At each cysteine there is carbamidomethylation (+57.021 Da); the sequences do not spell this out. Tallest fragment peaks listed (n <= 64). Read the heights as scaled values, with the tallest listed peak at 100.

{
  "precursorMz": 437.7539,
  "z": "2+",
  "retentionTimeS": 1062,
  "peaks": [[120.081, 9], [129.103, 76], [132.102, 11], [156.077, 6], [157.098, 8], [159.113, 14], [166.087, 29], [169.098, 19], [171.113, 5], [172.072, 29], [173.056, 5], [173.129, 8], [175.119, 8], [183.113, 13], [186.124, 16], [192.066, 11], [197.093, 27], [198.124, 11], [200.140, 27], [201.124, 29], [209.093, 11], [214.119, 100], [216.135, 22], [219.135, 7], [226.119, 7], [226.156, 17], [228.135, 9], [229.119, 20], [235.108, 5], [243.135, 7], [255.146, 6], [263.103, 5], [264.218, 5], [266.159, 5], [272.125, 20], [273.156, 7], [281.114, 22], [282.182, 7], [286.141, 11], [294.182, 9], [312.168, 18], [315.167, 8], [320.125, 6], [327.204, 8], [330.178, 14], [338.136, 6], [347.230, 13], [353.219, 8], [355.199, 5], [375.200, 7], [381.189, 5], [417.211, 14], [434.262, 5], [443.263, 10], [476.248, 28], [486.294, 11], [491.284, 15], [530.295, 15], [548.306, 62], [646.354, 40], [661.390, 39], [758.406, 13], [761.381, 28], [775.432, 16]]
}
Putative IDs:
- VNLGGSKSI (secure)
Calculated monoisotopic mass: 873.4920 Da; Precursor mass error: +1.4 ppm; Matched intensity: 40%; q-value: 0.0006; Protein match: Keratin, type II cytoskeletal 1 (KRT1, P04264); Position in protein: 68-76; Neutral mass: 873.493 Da; Order not fixed by the main ion series: none
Fragment matches:
214.119  b2
548.306  y6
661.390  y7
201.124  y2-H2O
197.093  b2-NH3
775.432  y8
186.124  a2
530.295  y6-H2O
491.284  y5
330.178  int(GGSK)
758.406  y8-NH3
347.230  y3
132.102  y1
228.135  int(LGG)
315.167  int(LGGS)
327.204  b3
273.156  int(GSK)
219.135  y2
255.146  int(GSK-H2O)
434.262  y4

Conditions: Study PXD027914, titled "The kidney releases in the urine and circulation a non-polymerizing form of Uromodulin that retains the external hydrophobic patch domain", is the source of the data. Source organism: Homo sapiens. Recorded for this sample: method: Orbitrap Fusion Lumos, chymotrypsin digest, EThcD. The proteins underwent chymotrypsin digestion. The method of fragmentation was HCD.